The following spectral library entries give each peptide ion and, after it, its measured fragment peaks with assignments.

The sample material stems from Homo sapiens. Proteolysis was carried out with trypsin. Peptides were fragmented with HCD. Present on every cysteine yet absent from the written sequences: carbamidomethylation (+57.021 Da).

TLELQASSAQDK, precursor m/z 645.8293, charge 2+
187.144, 1.000 [a2]
215.139, 0.637 [b2]
136.076, 0.391
706.337, 0.329 [y7]
344.182, 0.275 [b3]
199.181, 0.224
635.300, 0.221 [y6]
1076.523, 0.211 [y10]
947.480, 0.199 [y9]
817.369, 0.178 [y8-NH3]
178.098, 0.165
834.395, 0.164 [y8]
101.072, 0.153 [Imm-Q]
229.093, 0.139
495.266, 0.136
207.113, 0.121
249.161, 0.113
784.396, 0.110
120.081, 0.103
353.185, 0.099
234.124, 0.094
133.128, 0.092
137.116, 0.089
952.488, 0.089
548.266, 0.085 [y5]
147.113, 0.085 [y1]
229.118, 0.082
102.055, 0.081 [Imm-E]
197.129, 0.080 [b2-H2O]
243.133, 0.079 [LE internal]
637.302, 0.079
385.208, 0.078
225.123, 0.076 [LE-H2O internal]
129.103, 0.075 [y1-H2O]
461.236, 0.073 [y4]
185.128, 0.073
738.354, 0.070
155.128, 0.068
242.150, 0.068 [LQ internal]
181.140, 0.068
852.387, 0.065
201.124, 0.064
851.440, 0.064
143.118, 0.064
277.155, 0.061
373.170, 0.061 [y3-NH3]
862.386, 0.057
1059.511, 0.056
780.407, 0.055
212.067, 0.055
390.196, 0.054 [y3]
110.072, 0.054
816.392, 0.053 [y8-H2O]
262.142, 0.053 [y2]
173.129, 0.052
137.103, 0.050
1058.518, 0.050 [y10-H2O]
1079.543, 0.049
175.119, 0.049
1012.552, 0.047
863.408, 0.046
184.072, 0.046
201.085, 0.045
857.409, 0.045
Confidence: 99%

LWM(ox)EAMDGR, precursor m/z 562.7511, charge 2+
825.328, 1.000 [y7]
761.330, 0.737 [y7-CH4SO]
141.103, 0.514
272.177, 0.437 [a2]
300.173, 0.424 [b2]
232.142, 0.396 [y2]
678.291, 0.287 [y6]
809.334, 0.246
694.286, 0.246
631.358, 0.202
187.088, 0.174
744.437, 0.166
549.249, 0.165 [y5]
187.145, 0.156
159.093, 0.149 [Imm-W]
565.241, 0.146
129.103, 0.144
630.285, 0.125
464.960, 0.119
532.287, 0.114
284.011, 0.104
497.695, 0.099 [y8-NH3^2+]
371.001, 0.099
501.243, 0.098
908.569, 0.098
389.009, 0.097
1011.400, 0.092 [y8]
478.213, 0.084 [y4]
506.211, 0.082 [y8^2+]
465.957, 0.081
132.082, 0.079
110.072, 0.079
130.066, 0.076
872.532, 0.071
815.383, 0.066
474.027, 0.056
347.170, 0.053 [y3]
299.141, 0.052
947.406, 0.051 [y8-CH4SO]
716.318, 0.048
285.137, 0.045
215.140, 0.044
775.417, 0.043
725.436, 0.042
175.120, 0.041 [y1]
698.308, 0.041
381.168, 0.040
316.167, 0.040
313.026, 0.039
494.208, 0.039
496.992, 0.037
170.061, 0.037
456.020, 0.037
257.140, 0.036
255.149, 0.035
971.589, 0.033
797.386, 0.023
455.963, 0.023
497.203, 0.022 [y8-H2O^2+]
660.277, 0.022 [y6-H2O]
324.148, 0.021
261.093, 0.021
436.773, 0.021
288.173, 0.020
Confidence: 95%